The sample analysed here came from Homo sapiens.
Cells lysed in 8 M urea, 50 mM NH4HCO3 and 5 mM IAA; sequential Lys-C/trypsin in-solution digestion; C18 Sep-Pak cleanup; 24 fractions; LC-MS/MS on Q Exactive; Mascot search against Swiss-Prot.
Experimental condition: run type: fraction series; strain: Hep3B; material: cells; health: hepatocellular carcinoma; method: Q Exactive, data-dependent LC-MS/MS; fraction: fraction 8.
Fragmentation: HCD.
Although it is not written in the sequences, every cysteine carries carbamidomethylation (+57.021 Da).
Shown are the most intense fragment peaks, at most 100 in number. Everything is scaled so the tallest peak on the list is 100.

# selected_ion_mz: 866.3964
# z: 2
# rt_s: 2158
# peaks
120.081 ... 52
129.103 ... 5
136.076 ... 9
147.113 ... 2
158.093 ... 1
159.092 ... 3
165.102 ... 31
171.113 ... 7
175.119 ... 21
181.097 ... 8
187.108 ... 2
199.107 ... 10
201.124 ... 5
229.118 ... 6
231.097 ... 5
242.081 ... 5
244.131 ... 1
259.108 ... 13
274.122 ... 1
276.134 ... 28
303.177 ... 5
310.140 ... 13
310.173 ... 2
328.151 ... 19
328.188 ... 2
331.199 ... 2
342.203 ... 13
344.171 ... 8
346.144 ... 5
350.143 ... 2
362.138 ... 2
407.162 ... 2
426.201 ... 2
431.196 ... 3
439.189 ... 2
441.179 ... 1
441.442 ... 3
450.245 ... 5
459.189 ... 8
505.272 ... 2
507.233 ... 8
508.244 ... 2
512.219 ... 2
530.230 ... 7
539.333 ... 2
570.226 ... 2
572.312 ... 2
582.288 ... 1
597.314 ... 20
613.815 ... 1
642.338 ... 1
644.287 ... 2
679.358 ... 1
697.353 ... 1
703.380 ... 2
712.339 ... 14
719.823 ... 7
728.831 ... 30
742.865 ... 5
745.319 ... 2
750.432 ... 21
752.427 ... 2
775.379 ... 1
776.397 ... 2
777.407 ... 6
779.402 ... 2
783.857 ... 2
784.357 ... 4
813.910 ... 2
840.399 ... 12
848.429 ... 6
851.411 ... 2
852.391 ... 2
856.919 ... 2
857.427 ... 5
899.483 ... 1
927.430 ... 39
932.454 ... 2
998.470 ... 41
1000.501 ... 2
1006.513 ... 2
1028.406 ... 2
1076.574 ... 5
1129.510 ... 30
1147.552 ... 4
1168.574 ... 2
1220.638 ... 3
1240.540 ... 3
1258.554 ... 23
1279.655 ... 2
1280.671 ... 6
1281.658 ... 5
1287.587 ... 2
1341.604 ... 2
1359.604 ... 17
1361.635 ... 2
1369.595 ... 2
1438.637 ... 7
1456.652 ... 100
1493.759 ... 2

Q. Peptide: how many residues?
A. A total of 14 residues.

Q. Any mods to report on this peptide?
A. No, there is none to report.

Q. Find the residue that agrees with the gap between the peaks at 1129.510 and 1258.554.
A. gap=129.044; residue=glutamate (E); residue mass=129.043

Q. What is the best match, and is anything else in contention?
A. FQPTEMASQDFFQR
ID confidence: 99%
Next best: nothing close

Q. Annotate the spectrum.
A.
175.119  y_1
303.177  y_2
450.245  y_3
597.314  y_4
712.339  y_5
840.399  y_6
927.430  y_7
998.470  y_8
1129.510  y_9
1258.554  y_10
1359.604  y_11
1456.652  y_12
728.831  y_12(2+)
276.134  b_2
158.093  y_1-NH3
1240.540  y_10-H2O
1438.637  y_12-H2O
719.823  y_12-H2O(2+)
783.857  y_13-H2O(2+)
259.108  b_2-NH3
171.113  internal PT-CO
181.097  internal PT-H2O
199.107  internal PT
231.097  internal TE
310.140  internal PTE-H2O
328.151  internal PTE
362.138  internal TEM
459.189  internal PTEM
530.230  internal PTEMA
120.081  immonium F
784.357  y_13-H2O(2+)+i

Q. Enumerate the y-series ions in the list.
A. y1, y2, y3, y4, y5, y6, y7, y8, y9, y10, y11 and y12.

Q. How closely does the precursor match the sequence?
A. The mass error is +3.5 ppm, as the calculated m/z is 866.3934.